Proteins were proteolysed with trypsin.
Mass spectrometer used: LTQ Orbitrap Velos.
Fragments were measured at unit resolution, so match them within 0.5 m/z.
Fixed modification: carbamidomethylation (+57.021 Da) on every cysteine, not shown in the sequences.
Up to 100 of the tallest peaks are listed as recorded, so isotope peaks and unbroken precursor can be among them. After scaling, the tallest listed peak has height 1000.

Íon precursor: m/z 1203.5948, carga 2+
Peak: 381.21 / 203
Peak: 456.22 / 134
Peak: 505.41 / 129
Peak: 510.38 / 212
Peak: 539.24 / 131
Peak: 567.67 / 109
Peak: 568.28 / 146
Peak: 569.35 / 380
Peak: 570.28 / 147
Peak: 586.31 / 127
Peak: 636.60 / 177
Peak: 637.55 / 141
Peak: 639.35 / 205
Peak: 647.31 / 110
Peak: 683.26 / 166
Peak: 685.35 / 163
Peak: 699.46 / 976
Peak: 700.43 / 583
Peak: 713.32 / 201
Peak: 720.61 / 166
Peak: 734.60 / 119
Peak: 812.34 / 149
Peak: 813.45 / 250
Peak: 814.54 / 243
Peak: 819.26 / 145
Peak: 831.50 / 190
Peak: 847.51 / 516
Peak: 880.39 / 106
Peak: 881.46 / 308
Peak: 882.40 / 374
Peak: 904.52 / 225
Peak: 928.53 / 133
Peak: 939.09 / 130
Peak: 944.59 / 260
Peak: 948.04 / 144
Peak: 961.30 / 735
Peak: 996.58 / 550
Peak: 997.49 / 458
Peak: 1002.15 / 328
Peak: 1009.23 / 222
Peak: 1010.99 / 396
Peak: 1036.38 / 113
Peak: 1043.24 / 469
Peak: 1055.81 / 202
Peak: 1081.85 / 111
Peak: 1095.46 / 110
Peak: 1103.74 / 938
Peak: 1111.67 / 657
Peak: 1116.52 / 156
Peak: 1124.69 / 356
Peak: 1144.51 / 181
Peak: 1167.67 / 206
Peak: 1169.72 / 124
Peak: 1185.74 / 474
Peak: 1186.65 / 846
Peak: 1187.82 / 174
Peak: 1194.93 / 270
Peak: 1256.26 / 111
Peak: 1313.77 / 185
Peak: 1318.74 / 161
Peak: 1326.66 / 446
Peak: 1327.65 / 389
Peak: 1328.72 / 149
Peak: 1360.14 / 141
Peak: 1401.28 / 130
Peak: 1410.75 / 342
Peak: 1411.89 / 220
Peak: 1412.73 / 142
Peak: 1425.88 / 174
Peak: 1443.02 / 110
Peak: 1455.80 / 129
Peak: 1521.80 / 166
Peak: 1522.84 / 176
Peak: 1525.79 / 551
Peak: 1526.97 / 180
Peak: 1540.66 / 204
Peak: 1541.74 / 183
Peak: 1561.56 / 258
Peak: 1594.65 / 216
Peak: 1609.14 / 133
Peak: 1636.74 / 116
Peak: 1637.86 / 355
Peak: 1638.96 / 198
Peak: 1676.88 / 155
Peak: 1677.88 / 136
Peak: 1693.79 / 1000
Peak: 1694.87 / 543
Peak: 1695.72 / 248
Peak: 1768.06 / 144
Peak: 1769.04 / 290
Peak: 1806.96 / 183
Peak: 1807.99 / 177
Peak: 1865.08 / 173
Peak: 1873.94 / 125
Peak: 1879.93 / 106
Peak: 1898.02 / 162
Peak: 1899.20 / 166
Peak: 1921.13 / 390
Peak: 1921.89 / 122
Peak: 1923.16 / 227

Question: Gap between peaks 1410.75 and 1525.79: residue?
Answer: Gap of 115.04 observed, consistent with residue mass 115.03 for aspartate (D).

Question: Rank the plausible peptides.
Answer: SLWVGGIGPNVSKDDLEEEFSK (high, 99%)

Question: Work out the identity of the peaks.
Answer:
m/z 1693.79: y15
m/z 1103.74: y20^2
m/z 961.30: y18^2
m/z 1111.67: y9
m/z 1525.79: b15
m/z 996.58: y8
m/z 1694.87: y15 isotope
m/z 847.51: y15^2
m/z 1326.66: y11
m/z 1010.99: y19^2
m/z 1921.13: y18
m/z 1327.65: y11 isotope
m/z 1410.75: b14
m/z 881.46: y7
m/z 1194.93: parent-18^2
m/z 1411.89: b14 isotope
m/z 510.38: y4
m/z 1167.67: b12
m/z 639.35: y5
m/z 381.21: y3
m/z 713.32: b7 or y12^2
m/z 1806.96: y16
m/z 1526.97: b15 isotope
m/z 1807.99: y16 isotope
m/z 685.35: a7
m/z 1768.06: b17
m/z 1636.74: y14
m/z 1879.93: b18-17

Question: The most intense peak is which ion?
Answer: The annotation at m/z 1693.79 is y15, which stands for the last 15 residues (GPNVSKDDLEEEFSK), charge 1+.

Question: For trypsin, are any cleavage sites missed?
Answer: Missed cleavage count: 1; located after K13.